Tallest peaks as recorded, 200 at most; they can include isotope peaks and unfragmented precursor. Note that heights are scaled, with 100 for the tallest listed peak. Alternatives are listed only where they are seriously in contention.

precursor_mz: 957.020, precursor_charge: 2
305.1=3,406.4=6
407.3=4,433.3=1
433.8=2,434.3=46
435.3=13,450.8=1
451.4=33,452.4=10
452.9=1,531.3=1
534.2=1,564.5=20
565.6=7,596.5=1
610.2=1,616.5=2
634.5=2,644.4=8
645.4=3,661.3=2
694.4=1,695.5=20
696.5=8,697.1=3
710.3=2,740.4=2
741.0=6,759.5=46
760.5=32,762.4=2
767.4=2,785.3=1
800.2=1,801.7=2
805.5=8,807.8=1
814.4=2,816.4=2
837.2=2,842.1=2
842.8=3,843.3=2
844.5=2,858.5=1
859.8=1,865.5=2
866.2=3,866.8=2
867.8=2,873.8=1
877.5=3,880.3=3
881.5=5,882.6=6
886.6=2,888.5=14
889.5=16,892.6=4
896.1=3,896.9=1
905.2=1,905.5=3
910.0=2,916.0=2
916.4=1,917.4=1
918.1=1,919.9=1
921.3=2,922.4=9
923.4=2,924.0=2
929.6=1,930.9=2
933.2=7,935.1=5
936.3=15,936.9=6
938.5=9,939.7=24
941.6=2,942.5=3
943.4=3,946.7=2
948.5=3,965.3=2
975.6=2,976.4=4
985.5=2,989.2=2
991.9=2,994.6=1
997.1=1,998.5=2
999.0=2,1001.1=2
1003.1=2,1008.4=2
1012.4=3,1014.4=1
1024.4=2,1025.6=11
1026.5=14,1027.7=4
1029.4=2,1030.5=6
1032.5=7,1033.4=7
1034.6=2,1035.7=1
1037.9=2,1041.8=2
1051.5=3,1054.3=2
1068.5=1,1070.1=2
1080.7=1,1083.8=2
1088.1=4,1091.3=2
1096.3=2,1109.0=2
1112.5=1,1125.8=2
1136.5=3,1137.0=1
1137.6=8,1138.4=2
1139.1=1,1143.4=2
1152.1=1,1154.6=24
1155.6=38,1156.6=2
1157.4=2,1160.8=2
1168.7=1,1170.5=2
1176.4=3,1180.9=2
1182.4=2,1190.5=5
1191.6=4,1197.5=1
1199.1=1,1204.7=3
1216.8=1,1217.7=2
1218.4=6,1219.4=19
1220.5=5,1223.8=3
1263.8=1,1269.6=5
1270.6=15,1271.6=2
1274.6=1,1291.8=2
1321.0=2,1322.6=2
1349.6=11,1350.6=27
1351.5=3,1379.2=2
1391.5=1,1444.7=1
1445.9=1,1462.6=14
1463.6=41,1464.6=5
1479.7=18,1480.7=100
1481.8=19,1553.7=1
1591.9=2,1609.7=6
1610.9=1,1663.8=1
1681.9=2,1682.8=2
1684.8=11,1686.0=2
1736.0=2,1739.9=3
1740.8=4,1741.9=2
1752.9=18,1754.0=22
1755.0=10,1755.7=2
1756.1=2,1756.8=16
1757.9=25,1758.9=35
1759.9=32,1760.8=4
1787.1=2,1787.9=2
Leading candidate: [TMTpro]-EPLDESGWMIK[TMTpro]
Confidence: 99%
Other possibilities: n/a
Calculated mass: 1912.0261 Da
Intensity explained: 28%
Protein match: Rod cGMP-specific 3',5'-cyclic phosphodiesterase subunit alpha (Pde6a, P27664)
Species: Mus musculus
Neutral mass: 1912.025 Da
Order not shown by the fragments: P2-L3
Interpreted peaks: b4+ 759.5 | b1+ 434.3 | y1+ 451.4 | y7+ 1154.6 | y2+ 564.5 | y3+ 695.5 | y10+ 1479.7 | b5+ 888.5 | b10+ 1462.6 | b1+ 13C 435.3 | b9+ 1349.6 | y6+ 1025.6 | y1+ 13C 452.4 | y5+ 938.5 | y3+ 13C 696.5 | y7-NH3+ 1137.6 | b3+ 644.4 | b7+ 1032.5 | y2+ 13C 565.6 | a1+ 406.4 | y4+ 881.5 | b3+ 13C 645.4 | b6+ 975.6 | y10++ 740.4 | y7-NH3+ 13C 1138.4

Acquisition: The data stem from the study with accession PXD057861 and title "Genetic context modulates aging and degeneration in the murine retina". Sample species: Mus musculus. Sample details: material: retina; mixed conditions: nine mouse strains at 4, 12 and 18 months, both sexes, plus pooled carrier channel. Enzyme: trypsin. Measured on Orbitrap Eclipse (CID). Fragment tolerance: 0.5 m/z.